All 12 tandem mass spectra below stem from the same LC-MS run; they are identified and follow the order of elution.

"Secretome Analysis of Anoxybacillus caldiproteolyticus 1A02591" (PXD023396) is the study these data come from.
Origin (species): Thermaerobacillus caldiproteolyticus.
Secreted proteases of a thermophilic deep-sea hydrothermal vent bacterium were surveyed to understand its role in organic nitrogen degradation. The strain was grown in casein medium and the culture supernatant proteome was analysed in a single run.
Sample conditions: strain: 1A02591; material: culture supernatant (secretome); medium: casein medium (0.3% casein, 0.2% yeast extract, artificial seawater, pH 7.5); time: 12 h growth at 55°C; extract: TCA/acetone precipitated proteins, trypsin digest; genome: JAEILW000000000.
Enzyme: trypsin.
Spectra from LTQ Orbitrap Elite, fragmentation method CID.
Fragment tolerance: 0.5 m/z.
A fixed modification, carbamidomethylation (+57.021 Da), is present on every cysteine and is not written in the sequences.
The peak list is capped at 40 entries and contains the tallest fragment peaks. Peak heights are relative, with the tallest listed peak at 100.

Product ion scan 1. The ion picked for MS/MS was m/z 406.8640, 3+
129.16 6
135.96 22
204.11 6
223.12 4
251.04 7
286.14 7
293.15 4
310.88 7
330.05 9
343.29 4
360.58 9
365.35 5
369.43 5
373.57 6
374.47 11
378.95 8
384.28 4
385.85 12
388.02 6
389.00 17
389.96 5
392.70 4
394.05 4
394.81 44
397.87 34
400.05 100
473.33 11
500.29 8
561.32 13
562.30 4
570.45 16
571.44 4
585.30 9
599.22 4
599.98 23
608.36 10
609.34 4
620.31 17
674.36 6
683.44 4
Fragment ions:
473.33	y4
620.31	y5 +M[+15.9949]
310.88	y5^2
360.58	y6^2 +V
500.29	b4
599.22	b5 +V
Call: KQENVM[+15.9949]DNPK, 0.90
Precursor mass error: -0.7 ppm; Share of listed intensity explained: 11%

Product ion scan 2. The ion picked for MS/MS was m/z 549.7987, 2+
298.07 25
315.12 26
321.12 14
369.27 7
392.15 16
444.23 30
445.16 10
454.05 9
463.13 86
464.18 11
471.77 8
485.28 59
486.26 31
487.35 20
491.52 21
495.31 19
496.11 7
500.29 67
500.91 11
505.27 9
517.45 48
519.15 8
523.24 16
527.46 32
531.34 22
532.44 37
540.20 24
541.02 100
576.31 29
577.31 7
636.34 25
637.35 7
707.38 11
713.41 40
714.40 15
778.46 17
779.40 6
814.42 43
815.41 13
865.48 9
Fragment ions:
321.12	y3 +SSK
392.15	y4 +A
463.13	y5 +A
576.31	y6 +I
713.41	y7 +H
814.42	y8 +T
471.77	y9^2 +Q
500.29	y10^2 +G
523.24	b5
636.34	b6 +I
707.38	b7 +A
778.46	b8 +A
865.48	b9 +S
369.27	b4-NH3
505.27	b5-H2O
541.02	parent-H2O^2
464.18	y5+i
577.31	y6+i
637.35	b6+i
714.40	y7+i
779.40	b8+i
815.41	y8+i
Call: VGQTHIAASSK, 0.99
Precursor mass error: -0.1 ppm; Share of listed intensity explained: 56%

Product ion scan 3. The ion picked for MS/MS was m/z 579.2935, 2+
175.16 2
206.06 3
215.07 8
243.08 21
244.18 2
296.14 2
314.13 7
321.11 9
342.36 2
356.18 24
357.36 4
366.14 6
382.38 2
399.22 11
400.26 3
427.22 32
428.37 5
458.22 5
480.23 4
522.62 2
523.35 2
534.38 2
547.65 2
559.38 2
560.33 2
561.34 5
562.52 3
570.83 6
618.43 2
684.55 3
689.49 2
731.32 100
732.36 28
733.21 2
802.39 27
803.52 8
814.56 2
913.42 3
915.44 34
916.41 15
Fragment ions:
175.16	y1 +R
731.32	y6
366.14	y6^2
802.39	y7 +A
915.44	y8 +L
458.22	y8^2
243.08	b2 +IE
356.18	b3 +L
427.22	b4 +A
215.07	a2
399.22	a4
357.36	b3+i
428.37	b4+i
732.36	y6+i
803.52	y7+i
916.41	y8+i
Call: IELAPSNEER, 0.99
Precursor mass error: +0.0 ppm; Share of listed intensity explained: 82%

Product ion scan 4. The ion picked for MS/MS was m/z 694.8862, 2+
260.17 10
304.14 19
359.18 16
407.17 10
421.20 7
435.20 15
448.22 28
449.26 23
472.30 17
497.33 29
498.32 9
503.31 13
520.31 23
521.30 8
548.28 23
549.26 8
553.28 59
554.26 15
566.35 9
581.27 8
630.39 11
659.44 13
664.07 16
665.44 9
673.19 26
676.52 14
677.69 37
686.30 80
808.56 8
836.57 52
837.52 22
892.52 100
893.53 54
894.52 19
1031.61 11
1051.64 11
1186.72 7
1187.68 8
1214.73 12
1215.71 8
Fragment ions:
553.28	y5
892.52	y8 +PIE
581.27	y10^2 +LR
497.33	b5
836.57	b8 +PIE
1051.64	b11 +GGT
1214.73	b12 +Y
421.20	y3-H2O
1031.61	y9-NH3
808.56	a8
1186.72	a12
686.30	parent-H2O^2
498.32	b5+i
554.26	y5+i
837.52	b8+i
1215.71	b12+i
Call: GGLLRPIEGGTYR, 0.99
Precursor mass error: +0.5 ppm; Share of listed intensity explained: 51%

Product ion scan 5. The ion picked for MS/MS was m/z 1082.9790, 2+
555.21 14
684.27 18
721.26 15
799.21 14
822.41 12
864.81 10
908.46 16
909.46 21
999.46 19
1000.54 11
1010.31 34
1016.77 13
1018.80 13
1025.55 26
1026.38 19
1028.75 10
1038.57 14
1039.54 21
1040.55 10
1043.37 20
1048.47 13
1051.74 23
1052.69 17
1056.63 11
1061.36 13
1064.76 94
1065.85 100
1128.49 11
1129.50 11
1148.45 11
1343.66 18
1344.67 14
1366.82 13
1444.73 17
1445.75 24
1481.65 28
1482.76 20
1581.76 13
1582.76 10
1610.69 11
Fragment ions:
555.21	y4
684.27	y5 +E
799.21	y6 +D
999.46	y8 +SL
1128.49	y9 +E
1343.66	y11 +SK
1444.73	y12 +T
1581.76	y13 +H
864.81	y14^2 +F
908.46	y15^2 +S
1025.55	y17^2 +AY
721.26	b6
822.41	b7 +T
909.46	b8 +S
1481.65	b13
1610.69	b14 +E
1010.31	b17^2 +MYN
1148.45	b10-H2O
1000.54	y8+i
1344.67	y11+i
1482.76	b13+i
1582.76	y13+i
Call: DAYSFHTSKESLDEMYNK, 0.99
Precursor mass error: +0.7 ppm; Share of listed intensity explained: 45%

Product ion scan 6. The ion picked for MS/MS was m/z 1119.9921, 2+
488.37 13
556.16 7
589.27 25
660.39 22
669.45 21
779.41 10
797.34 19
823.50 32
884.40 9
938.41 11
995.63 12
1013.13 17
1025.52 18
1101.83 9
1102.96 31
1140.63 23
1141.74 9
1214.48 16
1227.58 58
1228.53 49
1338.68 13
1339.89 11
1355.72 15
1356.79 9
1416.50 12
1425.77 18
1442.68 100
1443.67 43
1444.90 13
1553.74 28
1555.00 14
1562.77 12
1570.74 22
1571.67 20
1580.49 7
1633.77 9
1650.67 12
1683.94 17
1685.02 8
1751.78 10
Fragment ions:
488.37	y4
589.27	y5 +T
660.39	y6 +A
823.50	y7 +Y
938.41	y8 +D
1025.52	y9 +S
1140.63	y10 +D
1227.58	y11 +S
1355.72	y12 +Q
1442.68	y13 +S
1570.74	y14 +Q
1683.94	y15 +L
556.16	b5
669.45	b6 +L
797.34	b7 +Q
884.40	b8 +S
1214.48	b11 +QSD
1416.50	b13 +SD
1650.67	b15 +YA
1751.78	b16 +T
1338.68	y12-NH3
1425.77	y13-NH3
1553.74	y14-NH3
779.41	b7-H2O
995.63	b9-NH3
1562.77	b14-NH3
1633.77	b15-NH3
1141.74	y10+i
1228.53	y11+i
1356.79	y12+i
1443.67	y13+i
1571.67	y14+i
1685.02	y15+i
Call: GGYDYLQSQSDSDYATNLNK, 0.99
Precursor mass error: -0.7 ppm; Share of listed intensity explained: 87%

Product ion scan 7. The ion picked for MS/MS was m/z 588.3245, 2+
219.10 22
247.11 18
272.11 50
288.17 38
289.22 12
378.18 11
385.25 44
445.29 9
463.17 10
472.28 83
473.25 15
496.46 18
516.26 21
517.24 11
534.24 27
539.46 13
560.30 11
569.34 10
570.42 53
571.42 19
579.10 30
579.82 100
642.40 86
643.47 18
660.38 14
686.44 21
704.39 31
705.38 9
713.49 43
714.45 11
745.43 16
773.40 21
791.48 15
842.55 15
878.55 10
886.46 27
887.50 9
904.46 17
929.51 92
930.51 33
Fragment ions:
272.11	y2 +PR
385.25	y3 +L
472.28	y4 +S
642.40	y6 +GI
713.49	y7 +A
842.55	y8 +E
929.51	y9 +S
247.11	b2 +VF
463.17	b4 +SE
534.24	b5 +A
704.39	b7 +GI
791.48	b8 +S
904.46	b9 +L
445.29	b4-H2O
516.26	b5-H2O
686.44	b7-H2O
773.40	b8-H2O
886.46	b9-H2O
219.10	a2
579.10	parent-H2O^2
473.25	y4+i
643.47	y6+i
705.38	b7+i
714.45	y7+i
887.50	b9-H2O+i
930.51	y9+i
Call: VFSEAGISLPR, 0.99
Precursor mass error: -0.1 ppm; Share of listed intensity explained: 70%

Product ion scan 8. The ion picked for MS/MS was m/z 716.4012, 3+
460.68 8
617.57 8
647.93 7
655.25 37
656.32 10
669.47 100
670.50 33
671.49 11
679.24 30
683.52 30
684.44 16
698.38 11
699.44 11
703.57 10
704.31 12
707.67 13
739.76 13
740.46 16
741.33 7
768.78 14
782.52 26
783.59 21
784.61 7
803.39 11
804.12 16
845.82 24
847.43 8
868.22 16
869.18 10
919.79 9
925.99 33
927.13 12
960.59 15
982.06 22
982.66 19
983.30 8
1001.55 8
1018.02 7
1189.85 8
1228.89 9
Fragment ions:
669.47	y7
782.52	y8 +L
919.79	y9 +H
460.68	y9^2
703.57	y13^2
803.39	y15^2 +AE
868.22	y16^2 +E
925.99	y17^2 +D
617.57	y17^3
982.06	y18^2 +L
655.25	y18^3
1018.02	y19^2 +A
1001.55	b9
683.52	b12^2 +NLH
739.76	b13^2 +L
670.50	y7+i
Call: IALDEAEKMNLHLPGLALAK, 0.99
Precursor mass error: -0.1 ppm; Share of listed intensity explained: 54%

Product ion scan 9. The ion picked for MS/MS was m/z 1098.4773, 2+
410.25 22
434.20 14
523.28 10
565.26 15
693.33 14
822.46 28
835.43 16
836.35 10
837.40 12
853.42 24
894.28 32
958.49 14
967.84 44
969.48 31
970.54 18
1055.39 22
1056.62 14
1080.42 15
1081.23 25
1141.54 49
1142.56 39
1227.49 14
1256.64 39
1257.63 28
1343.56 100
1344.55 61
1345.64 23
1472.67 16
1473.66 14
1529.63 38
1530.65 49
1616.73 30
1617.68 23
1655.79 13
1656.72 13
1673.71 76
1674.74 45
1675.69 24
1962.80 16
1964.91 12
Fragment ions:
434.20	y4
565.26	y5 +M
693.33	y6 +Q
822.46	y7 +E
969.48	y8 +F
1141.54	y10 +GD
1256.64	y11 +D
1343.56	y12 +S
1472.67	y13 +E
1529.63	y14 +G
1616.73	y15 +S
1673.71	y16 +G
837.40	y16^2
894.28	y17^2 +L
967.84	y18^2 +F
410.25	b3 +FDF
523.28	b4 +L
853.42	b8
1055.39	b10 +SD
1227.49	b12 +GD
1962.80	b18
1655.79	y16-H2O
958.49	y18-H2O^2
835.43	b8-H2O
836.35	b8-H2O+i
970.54	y8+i
1142.56	y10+i
1257.63	y11+i
1344.55	y12+i
1473.66	y13+i
1617.68	y15+i
1674.74	y16+i
Call: FDFLGSGESDGDFEQMTVSK, 0.99
Precursor mass error: +1.6 ppm; Share of listed intensity explained: 84%

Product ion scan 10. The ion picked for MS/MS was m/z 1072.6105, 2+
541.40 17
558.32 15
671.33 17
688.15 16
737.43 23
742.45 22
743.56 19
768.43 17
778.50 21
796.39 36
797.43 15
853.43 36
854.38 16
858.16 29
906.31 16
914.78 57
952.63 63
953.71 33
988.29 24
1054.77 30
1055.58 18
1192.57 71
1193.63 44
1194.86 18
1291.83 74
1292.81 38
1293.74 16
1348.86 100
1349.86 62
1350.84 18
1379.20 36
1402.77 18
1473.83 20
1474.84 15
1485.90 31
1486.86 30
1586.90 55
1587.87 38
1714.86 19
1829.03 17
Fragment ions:
671.33	y6
742.45	y7 +A
952.63	y9 +PL
1291.83	y12 +PEL
1348.86	y13 +G
1485.90	y14 +H
1586.90	y15 +T
796.39	b8
853.43	b9 +G
1192.57	b12 +PEL
1402.77	b14 +PL
1473.83	b15 +A
737.43	b15^2
914.78	b18^2 +IQL
778.50	b8-H2O
768.43	a8
541.40	y5-NH3 or b6-NH3
558.32	b6 or y5
858.16	y16^2 or b17^2
1714.86	b17 or y16
797.43	b8+i
854.38	b9+i
953.71	y9+i
1193.63	b12+i
1292.81	y12+i
1349.86	y13+i
1474.84	b15+i
1486.86	y14+i
1587.87	y15+i
Call: VATTGQTHGPELPLAIQLLGK, 0.99
Precursor mass error: +3.0 ppm; Share of listed intensity explained: 82%

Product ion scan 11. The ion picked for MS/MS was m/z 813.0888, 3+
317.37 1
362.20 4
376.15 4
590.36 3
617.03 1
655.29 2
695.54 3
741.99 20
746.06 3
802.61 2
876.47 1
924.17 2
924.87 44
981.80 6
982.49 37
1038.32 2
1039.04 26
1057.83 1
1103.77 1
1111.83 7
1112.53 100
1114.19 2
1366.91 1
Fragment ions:
695.54	y13^2
746.06	y14^2 +T
924.87	y17^2 +PFI
981.80	y18^2 +D
1112.53	y20^2 +FI
741.99	y20^3
362.20	b3 +TIF
590.36	b5 +ID
Call: TIFIDPFITGNEATDLKADEVK, 0.90
Precursor mass error: +0.9 ppm; Share of listed intensity explained: 67%

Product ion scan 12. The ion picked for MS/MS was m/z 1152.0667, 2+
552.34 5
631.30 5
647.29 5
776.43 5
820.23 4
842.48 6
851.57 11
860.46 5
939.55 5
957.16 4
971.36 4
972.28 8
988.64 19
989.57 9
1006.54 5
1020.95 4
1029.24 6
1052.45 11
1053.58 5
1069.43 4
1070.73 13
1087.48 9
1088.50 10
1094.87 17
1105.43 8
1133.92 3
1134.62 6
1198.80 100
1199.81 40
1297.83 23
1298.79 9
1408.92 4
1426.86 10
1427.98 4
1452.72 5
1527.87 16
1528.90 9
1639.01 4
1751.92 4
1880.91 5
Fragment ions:
552.34	y4
851.57	y7 +SLV
988.64	y8 +H
1198.80	y10 +PL
1297.83	y11 +V
1426.86	y12 +E
1527.87	y13 +T
972.28	y17^2
1029.24	y18^2 +N
1094.87	y19^2 +M
776.43	b7
1006.54	b9 +TE
1105.43	b10 +V
1452.72	b13 +PLH
1751.92	b16 +SLV
1880.91	b17 +E
1408.92	y12-H2O
1639.01	y14-NH3
631.30	b6-NH3
860.46	b8-NH3
1087.48	b10-H2O
1088.50	b10-NH3
989.57	y8+i
1199.81	y10+i
1298.79	y11+i
1427.98	y12+i
1528.90	y13+i
Call: DMNTGEQTEVPLHSLVEYLK, 0.99
Precursor mass error: +1.6 ppm; Share of listed intensity explained: 83%